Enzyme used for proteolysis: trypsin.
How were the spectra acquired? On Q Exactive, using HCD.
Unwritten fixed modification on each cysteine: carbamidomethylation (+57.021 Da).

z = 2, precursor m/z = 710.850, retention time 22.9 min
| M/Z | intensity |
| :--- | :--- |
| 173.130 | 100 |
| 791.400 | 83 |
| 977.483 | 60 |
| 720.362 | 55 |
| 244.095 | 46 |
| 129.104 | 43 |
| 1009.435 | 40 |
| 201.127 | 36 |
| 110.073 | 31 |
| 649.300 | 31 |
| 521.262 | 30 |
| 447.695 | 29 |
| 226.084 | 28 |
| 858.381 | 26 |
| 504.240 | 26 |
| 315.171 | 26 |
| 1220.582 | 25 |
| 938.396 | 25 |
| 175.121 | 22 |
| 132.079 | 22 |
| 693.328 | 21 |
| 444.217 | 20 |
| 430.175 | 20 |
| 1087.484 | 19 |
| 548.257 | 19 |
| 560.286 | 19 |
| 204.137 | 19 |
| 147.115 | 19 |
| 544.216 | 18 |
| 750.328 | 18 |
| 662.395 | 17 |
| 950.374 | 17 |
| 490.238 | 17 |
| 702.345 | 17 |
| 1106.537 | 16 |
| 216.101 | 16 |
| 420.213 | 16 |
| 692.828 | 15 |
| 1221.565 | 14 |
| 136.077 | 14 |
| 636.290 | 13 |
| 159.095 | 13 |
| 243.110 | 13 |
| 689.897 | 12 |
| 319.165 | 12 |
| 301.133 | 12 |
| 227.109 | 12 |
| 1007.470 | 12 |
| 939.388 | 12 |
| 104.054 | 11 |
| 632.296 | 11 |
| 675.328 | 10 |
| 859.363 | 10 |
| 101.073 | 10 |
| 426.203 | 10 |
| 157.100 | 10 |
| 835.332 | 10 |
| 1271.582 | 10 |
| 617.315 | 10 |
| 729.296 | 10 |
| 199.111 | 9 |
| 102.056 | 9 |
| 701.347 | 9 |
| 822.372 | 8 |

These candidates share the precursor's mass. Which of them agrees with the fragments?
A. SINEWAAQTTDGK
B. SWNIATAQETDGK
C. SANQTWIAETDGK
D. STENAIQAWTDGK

A

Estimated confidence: confident, 99%
Fragment matches: 101.073 imm Q, 102.056 imm E, 129.104 y1-H2O, 147.115 y1, 159.095 imm W, 173.130 a2, 201.127 b2, 204.137 y2, 315.171 b3, 319.165 y3, 420.213 y4, 426.203 b4-H2O, 430.175 int NEW, 444.217 b4, 504.240 y5-NH3, 521.262 y5, 632.296 y6-NH3, 702.345 y7-H2O, 720.362 y7, 791.400 y8, 977.483 y9, 1106.537 y10, 1220.582 y11